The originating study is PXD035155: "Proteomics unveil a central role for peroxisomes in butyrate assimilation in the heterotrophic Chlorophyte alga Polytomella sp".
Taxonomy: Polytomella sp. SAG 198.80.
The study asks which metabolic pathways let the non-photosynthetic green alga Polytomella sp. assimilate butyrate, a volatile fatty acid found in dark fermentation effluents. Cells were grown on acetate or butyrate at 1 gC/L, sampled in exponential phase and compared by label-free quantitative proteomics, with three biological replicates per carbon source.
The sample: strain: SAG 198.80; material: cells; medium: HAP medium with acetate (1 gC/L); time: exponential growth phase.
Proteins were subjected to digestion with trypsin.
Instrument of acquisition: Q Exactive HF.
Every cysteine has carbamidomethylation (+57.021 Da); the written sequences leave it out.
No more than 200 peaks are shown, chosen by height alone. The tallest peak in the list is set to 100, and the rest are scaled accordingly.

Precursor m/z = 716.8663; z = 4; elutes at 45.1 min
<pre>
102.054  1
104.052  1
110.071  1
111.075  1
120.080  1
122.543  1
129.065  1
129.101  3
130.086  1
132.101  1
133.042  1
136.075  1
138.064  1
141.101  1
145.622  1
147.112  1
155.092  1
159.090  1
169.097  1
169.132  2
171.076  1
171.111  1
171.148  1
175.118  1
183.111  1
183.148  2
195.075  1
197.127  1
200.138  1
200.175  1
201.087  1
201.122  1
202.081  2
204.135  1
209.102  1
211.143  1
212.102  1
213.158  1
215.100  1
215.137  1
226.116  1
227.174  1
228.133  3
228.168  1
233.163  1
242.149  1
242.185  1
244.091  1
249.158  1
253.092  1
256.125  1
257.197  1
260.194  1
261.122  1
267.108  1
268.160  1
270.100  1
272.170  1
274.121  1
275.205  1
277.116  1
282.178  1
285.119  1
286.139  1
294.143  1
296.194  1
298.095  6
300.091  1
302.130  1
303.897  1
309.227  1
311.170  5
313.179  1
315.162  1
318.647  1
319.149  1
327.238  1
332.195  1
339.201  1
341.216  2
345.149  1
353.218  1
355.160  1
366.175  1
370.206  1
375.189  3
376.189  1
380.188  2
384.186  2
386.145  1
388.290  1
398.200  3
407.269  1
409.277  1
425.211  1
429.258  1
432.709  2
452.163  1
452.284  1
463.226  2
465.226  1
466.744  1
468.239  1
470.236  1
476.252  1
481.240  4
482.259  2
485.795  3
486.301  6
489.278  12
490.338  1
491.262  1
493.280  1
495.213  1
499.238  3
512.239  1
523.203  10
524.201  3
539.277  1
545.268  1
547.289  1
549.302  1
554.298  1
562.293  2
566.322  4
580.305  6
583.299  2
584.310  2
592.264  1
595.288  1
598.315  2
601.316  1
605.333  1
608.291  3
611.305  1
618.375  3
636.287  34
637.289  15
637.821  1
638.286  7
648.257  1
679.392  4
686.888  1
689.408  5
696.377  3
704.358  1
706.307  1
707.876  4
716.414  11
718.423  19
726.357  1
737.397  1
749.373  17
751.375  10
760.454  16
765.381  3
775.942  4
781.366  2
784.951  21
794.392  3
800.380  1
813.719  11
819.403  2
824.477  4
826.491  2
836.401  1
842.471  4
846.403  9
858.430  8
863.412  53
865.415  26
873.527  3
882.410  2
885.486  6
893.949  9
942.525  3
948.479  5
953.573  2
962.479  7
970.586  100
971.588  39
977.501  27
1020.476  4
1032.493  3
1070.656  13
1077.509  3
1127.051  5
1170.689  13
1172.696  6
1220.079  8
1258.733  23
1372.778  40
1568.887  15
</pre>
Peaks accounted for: 147.11 (y1), 260.19 (y2), 491.26 (y4), 1032.49 (y9), 707.88 (y12 2+), 765.38 (y13 2+), 858.43 (y14 2+), 893.95 (y15 2+), 962.48 (y16 2+), 1077.51 (y18 2+), 1127.05 (y19 2+), 1220.08 (y21 2+), 813.72 (y21 3+), 228.17 (b2), 327.24 (b3), 129.10 (y1-H2O), 130.09 (y1-NH3), 242.19 (y2-H2O), 211.14 (b2-NH3), 309.23 (b3-H2O), 409.28 (b4-NH3), 200.18 (a2), 102.05 (imm E), 110.07 (imm H), 133.04 (imm C(cam)), 159.09 (imm W), 111.08 (imm H iso1)
Top hit: KVVVADVDDHAWDLLRPLESDCALK 90%
Monoisotopic mass: 2863.4538 Da | Share of listed intensity explained: 9% | Backbone bonds with an ion: 14 of 24 | Observed mass: 2863.436 Da | Order taken from the database: K1-V2, A5-D6, L14-R16, P17-D21, C22-A23